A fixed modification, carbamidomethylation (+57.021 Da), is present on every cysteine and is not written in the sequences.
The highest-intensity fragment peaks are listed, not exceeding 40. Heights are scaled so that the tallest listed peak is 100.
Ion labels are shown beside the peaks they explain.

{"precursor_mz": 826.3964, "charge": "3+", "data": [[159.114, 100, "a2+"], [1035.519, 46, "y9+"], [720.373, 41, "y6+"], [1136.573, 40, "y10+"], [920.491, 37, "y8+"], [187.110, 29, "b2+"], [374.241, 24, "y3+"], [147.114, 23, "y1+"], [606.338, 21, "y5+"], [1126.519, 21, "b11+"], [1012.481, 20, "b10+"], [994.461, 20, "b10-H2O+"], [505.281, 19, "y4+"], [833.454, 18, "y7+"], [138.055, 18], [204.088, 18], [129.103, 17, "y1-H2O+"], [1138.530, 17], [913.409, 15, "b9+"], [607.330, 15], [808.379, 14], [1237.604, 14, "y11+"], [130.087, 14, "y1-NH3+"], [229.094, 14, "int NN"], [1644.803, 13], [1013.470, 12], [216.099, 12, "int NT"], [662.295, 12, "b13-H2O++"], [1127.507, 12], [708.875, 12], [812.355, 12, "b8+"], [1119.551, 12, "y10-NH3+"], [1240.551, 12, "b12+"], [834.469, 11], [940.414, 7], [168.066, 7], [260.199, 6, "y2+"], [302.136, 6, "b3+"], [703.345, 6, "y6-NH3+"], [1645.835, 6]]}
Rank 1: SVDGQTHSTVNNTTDSLNTMNIK - 0.99
Chemical formula: C99H165N31O41S
Calculated mass: 2476.1500 Da
Precursor mass error: +7.0 ppm
Share of listed intensity explained: 79%
Bond coverage: 17 of 22
Precursor neutral mass: 2476.167 Da
Order taken from the database: S1-V2, G4-S8

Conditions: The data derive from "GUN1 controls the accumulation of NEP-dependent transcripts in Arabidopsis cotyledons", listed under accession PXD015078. Source species: Arabidopsis thaliana. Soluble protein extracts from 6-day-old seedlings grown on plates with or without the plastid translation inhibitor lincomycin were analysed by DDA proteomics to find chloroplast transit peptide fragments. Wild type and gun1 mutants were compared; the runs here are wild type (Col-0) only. Experimental condition: strain: Col-0; genotype: wild type; material: seedlings (cotyledons); treatment: lincomycin; time: 6 days after sowing; extract: soluble protein fraction. Digestion was done with trypsin. The experiment used Q Exactive as its mass spectrometer.